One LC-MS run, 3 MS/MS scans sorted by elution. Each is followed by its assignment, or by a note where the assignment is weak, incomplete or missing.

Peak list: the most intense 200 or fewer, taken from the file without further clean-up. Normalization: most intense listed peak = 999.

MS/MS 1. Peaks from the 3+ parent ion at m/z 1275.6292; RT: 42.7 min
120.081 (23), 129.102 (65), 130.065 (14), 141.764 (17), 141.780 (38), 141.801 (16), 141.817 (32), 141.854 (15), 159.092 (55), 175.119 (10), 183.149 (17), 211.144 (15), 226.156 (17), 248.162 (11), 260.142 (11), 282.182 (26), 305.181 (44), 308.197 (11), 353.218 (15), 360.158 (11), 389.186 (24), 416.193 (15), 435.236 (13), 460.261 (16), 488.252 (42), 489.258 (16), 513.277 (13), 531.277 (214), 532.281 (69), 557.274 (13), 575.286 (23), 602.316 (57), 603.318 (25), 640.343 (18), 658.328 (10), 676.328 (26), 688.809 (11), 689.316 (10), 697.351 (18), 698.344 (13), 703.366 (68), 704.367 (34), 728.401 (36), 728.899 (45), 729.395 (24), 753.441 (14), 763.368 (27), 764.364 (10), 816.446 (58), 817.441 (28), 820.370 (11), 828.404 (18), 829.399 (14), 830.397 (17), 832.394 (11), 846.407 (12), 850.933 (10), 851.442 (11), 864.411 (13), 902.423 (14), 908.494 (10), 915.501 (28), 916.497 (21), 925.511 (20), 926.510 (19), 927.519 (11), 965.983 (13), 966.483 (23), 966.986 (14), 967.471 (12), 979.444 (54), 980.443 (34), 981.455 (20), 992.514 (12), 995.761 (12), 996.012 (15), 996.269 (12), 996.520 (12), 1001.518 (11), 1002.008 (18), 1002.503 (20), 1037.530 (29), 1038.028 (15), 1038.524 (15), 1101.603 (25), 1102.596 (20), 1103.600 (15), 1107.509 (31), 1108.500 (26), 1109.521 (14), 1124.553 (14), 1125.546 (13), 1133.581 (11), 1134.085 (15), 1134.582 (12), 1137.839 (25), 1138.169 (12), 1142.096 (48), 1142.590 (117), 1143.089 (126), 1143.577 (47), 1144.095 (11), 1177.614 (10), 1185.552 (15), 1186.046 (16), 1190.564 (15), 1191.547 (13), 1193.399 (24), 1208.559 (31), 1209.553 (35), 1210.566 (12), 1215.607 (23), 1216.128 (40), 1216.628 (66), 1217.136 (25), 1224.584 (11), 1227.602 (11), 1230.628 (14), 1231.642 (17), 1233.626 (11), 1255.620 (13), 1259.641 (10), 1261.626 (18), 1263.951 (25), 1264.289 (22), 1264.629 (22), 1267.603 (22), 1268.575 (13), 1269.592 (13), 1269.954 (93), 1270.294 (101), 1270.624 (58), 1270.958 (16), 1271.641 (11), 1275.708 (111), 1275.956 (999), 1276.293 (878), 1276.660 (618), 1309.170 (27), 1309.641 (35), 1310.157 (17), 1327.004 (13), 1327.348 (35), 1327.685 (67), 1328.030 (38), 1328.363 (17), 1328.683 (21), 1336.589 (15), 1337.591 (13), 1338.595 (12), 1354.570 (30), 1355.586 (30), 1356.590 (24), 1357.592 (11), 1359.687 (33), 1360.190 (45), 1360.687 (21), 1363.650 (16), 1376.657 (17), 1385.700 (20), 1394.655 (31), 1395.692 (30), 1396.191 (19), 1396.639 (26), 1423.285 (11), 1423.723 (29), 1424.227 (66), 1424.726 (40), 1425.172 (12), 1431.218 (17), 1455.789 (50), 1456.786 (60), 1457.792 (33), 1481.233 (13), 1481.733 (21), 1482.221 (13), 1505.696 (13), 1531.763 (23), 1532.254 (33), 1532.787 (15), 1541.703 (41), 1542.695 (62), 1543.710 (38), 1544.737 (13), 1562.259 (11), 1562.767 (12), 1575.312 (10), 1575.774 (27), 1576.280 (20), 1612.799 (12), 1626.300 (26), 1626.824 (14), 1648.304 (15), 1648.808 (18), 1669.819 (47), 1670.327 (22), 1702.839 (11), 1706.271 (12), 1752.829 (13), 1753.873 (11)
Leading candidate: KMEVSTSTDGATWFPLAATEN(+0.98)MPKEWVITAPEGTK
Probability: 0.85
Other contenders: none
Calculated mass: 3823.8325 Da
Cleavages seen: 25 of 34
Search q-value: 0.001
Protein: Tetratricopeptide TPR_2 repeat protein (Amuc_0025, B2UL83)
Protein positions: 717-751
Matched peaks:
* 120.081 = imm. F
* 129.102 = y1-H2O
* 159.092 = imm. W
* 183.149 = int(PL-CO)
* 211.144 = int(PL)
* 226.156 = int(PK)
* 248.162 = y2
* 260.142 = b2
* 282.182 = int(PLA)
* 305.181 = y3
* 353.218 = int(PLAA)
* 360.158 = int(MEV)
* 389.186 = b3
* 416.193 = int(GATW)
* 460.261 = a4
* 488.252 = b4
* 489.258 = b4 13C
* 513.277 = y5-H2O
* 531.277 = y5
* 532.281 = y5 13C
* 557.274 = b5-H2O
* 575.286 = b5
* 602.316 = y6
* 603.318 = y6 13C
* 658.328 = b6-H2O
* 676.328 = b6
* 688.809 = b13-H2O^2
* 689.316 = b13-H2O^2 13C
* 703.366 = y7
* 704.367 = y7 13C
* 728.401 = y13^2
* 728.899 = y13^2 13C
* 729.395 = y13^2 13C2
* 763.368 = b7
* 816.446 = y8
* 846.407 = b8-H2O
* 864.411 = b8
* 915.501 = y9
* 916.497 = y9 13C
* 966.483 = y17^2
* 966.986 = y17^2 13C
* 979.444 = b9
* 980.443 = b9 13C
* 1002.008 = y18^2
* 1002.503 = y18^2 13C
* 1037.530 = y19^2
* 1038.028 = y19^2 13C
* 1038.524 = y19^2 13C2
* 1101.603 = y10
* 1107.509 = b11
* 1133.581 = y21-H2O^2
* 1134.085 = y21-H2O^2 13C
* 1134.582 = y21-H2O^2 13C2
* 1142.590 = y21^2
* 1143.089 = y21^2 13C
* 1185.552 = b22^2
* 1186.046 = b22^2 13C
* 1190.564 = b12-H2O
* 1191.547 = b12-NH3
* 1208.559 = b12
* 1209.553 = b12 13C
* 1210.566 = b12 13C2
* 1216.128 = y22^2
* 1216.628 = y22^2 13C
* 1217.136 = y22^2 13C2
* 1230.628 = y11
* 1269.954 = precursor-NH3^3
* 1270.294 = precursor-NH3^3 13C
* 1270.624 = precursor-NH3^3 13C2
* 1270.958 = precursor-NH3^3 13C3
* 1309.170 = y23^2
* 1359.687 = y24^2
* 1360.190 = y24^2 13C
* 1360.687 = y24^2 13C2
* 1394.655 = b13
* 1423.723 = y26^2
* 1424.227 = y26^2 13C
* 1424.726 = y26^2 13C2
* 1455.789 = y13
* 1456.786 = y13 13C
* 1457.792 = y13 13C2
* 1481.233 = y27^2
* 1481.733 = y27^2 13C
* 1531.763 = y28^2
* 1532.254 = y28^2 13C
* 1541.703 = b14
* 1542.695 = b14 13C
* 1543.710 = b14 13C2

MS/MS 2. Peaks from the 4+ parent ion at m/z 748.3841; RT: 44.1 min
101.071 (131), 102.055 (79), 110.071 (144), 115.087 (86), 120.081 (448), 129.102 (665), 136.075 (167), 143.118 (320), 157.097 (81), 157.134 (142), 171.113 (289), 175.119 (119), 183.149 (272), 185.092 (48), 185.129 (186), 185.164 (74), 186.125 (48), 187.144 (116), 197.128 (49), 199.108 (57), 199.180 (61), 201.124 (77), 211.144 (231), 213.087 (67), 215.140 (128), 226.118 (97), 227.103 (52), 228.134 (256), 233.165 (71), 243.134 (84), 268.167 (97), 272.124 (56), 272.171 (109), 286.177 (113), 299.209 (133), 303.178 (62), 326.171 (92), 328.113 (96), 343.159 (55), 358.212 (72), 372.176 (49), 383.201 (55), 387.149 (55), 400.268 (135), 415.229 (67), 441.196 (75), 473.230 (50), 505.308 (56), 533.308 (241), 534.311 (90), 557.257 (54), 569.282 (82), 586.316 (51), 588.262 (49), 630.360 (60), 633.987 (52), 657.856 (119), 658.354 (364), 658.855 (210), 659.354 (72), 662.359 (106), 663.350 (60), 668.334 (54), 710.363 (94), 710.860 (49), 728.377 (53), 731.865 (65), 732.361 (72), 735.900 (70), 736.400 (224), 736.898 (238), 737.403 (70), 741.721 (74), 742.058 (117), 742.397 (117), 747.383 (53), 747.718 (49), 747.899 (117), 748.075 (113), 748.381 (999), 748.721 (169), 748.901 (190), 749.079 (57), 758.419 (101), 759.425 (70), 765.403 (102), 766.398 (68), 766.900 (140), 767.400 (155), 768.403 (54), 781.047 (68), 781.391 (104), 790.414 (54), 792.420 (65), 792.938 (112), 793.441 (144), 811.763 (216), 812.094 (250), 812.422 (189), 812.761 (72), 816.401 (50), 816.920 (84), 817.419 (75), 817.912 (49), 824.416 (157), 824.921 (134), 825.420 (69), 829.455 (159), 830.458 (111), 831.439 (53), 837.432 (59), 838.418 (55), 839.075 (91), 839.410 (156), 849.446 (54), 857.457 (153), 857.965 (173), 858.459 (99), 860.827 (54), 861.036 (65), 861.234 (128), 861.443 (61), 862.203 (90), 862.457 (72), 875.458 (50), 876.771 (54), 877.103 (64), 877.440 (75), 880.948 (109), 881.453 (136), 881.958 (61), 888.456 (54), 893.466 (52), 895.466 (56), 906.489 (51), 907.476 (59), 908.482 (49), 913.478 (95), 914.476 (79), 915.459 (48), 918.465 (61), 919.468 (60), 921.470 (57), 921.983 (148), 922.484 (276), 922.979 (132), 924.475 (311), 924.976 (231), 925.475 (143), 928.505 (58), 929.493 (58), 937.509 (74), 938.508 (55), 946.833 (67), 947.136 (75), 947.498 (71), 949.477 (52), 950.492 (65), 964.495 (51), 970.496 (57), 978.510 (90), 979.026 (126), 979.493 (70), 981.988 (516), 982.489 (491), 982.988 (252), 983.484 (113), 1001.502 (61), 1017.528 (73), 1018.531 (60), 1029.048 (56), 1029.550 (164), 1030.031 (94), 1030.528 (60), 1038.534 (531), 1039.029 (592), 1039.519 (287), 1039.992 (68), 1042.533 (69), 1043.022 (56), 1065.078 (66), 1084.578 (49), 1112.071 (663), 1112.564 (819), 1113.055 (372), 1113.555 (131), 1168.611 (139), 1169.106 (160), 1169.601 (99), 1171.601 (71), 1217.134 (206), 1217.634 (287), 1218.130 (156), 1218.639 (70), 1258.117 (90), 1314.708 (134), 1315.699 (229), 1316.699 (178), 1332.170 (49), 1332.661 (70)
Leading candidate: VAGVDDPLFLDSLDIYRTSFPVHEQR via the M+1 peak
Probability: 0.99
Other contenders: none
Calculated mass: 2988.4981 Da
Cleavages seen: 17 of 25
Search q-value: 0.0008
Protein: GCN5-related N-acetyltransferase (Amuc_1271, B2URL1)
Protein positions: 11-36
Matched peaks:
* 101.071 = imm. Q
* 102.055 = imm. E
* 110.071 = imm. H
* 120.081 = imm. F
* 136.075 = imm. Y
* 143.118 = a2
* 171.113 = b2
* 175.119 = y1
* 228.134 = b3
* 272.124 = int(GVD)
* 303.178 = y2
* 326.171 = y5-NH3^2
* 328.113 = int(DDP)
* 343.159 = int(AGVD)
* 358.212 = int(PLF)
* 383.201 = y6^2
* 387.149 = int(GVDD)
* 441.196 = int(DDPL)
* 557.257 = b6
* 569.282 = y4
* 710.363 = y11^2
* 710.860 = y11^2 13C
* 741.721 = y18^3
* 742.058 = y18^3 13C
* 742.397 = y18^3 13C2
* 765.403 = y6
* 766.900 = y12^2
* 767.400 = b8
* 768.403 = b8 13C
* 811.763 = y20^3
* 812.094 = y20^3 13C
* 812.422 = y20^3 13C2
* 812.761 = y20^3 13C3
* 824.416 = y13^2
* 824.921 = y13^2 13C
* 825.420 = y13^2 13C2
* 880.948 = y14^2
* 881.453 = y14^2 13C
* 881.958 = y14^2 13C2
* 888.456 = y22^3
* 915.459 = y15-H2O^2
* 921.470 = y23^3
* 924.475 = y15^2
* 924.976 = y15^2 13C
* 925.475 = y15^2 13C2
* 981.988 = y16^2
* 982.489 = y16^2 13C
* 982.988 = y16^2 13C2
* 983.484 = y16^2 13C3
* 1030.031 = y17-NH3^2
* 1030.528 = y17-NH3^2 13C
* 1038.534 = y17^2
* 1039.029 = y17^2 13C
* 1112.071 = y18^2
* 1112.564 = y18^2 13C
* 1168.611 = y19^2
* 1169.106 = y19^2 13C
* 1169.601 = y19^2 13C2
* 1217.134 = y20^2
* 1217.634 = y20^2 13C
* 1218.130 = y20^2 13C2
* 1218.639 = y20^2 13C3
* 1332.170 = y22^2
* 1332.661 = y22^2 13C

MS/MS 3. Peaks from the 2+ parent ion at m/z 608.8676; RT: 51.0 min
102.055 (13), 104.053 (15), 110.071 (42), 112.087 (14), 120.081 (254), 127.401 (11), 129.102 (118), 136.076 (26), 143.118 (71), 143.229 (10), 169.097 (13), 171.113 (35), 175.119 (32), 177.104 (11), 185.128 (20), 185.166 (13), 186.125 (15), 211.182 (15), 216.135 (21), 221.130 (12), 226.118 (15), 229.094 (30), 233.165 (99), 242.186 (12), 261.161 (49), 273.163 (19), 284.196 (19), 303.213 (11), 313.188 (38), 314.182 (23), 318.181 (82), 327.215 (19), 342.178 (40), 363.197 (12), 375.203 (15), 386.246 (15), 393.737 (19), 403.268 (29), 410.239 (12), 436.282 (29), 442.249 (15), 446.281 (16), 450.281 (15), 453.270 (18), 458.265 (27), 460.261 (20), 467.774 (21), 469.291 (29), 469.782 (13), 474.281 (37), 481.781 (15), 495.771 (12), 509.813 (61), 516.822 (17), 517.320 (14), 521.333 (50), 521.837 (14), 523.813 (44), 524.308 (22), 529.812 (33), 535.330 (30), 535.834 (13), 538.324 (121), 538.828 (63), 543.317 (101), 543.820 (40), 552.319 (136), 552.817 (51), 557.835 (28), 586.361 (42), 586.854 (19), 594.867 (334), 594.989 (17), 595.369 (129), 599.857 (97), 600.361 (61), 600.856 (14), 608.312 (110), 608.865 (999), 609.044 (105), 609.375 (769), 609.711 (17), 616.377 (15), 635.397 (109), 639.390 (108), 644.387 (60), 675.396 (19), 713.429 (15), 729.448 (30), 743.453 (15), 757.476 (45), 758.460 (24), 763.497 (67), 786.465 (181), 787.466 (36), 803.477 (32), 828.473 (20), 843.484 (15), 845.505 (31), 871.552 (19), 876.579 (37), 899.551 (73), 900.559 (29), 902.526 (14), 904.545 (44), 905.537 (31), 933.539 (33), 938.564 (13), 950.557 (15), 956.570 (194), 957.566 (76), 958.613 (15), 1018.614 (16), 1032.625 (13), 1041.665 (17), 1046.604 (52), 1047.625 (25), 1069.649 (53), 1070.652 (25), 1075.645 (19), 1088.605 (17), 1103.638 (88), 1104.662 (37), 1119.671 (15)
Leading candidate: unassigned

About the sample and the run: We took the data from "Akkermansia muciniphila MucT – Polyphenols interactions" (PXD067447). Sample organism: Akkermansia muciniphila ATCC BAA-835. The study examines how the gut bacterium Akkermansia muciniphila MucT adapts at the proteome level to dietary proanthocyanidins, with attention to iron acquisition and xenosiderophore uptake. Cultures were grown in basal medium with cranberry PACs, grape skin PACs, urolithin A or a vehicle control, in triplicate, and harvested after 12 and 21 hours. Enzymatic digestion was performed using trypsin. Fragment spectra were generated by HCD and measured on Orbitrap Exploris 480.